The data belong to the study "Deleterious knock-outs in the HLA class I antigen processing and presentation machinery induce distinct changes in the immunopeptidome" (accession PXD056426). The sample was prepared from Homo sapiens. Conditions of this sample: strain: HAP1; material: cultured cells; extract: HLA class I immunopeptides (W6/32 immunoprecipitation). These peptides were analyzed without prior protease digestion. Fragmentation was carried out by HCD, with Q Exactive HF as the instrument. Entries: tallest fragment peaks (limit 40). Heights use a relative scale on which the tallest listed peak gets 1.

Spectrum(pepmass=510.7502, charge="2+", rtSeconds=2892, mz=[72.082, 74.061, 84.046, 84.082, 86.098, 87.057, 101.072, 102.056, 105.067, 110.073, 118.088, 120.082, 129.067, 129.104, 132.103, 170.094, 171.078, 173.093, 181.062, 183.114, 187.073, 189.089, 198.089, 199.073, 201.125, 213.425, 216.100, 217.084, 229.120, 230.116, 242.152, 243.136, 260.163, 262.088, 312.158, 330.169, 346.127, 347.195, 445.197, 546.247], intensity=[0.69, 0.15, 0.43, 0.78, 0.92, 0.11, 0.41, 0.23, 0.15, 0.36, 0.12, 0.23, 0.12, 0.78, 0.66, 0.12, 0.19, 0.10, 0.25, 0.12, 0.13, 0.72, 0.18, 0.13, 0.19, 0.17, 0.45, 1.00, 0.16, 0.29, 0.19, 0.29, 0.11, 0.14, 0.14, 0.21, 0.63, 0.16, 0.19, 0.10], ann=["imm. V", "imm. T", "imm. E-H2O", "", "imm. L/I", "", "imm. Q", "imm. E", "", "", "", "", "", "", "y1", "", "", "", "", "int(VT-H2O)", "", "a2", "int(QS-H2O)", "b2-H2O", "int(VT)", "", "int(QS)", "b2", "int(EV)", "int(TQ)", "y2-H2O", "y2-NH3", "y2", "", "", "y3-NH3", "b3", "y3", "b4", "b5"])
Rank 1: SEEVTQSQL
Estimated confidence: 99%
Modified residues: none | Elemental formula: C41H69N11O19 | Monoisotopic mass: 1019.4771 Da | Precursor mass error: +8.5 ppm | Observed mass: 1019.486 Da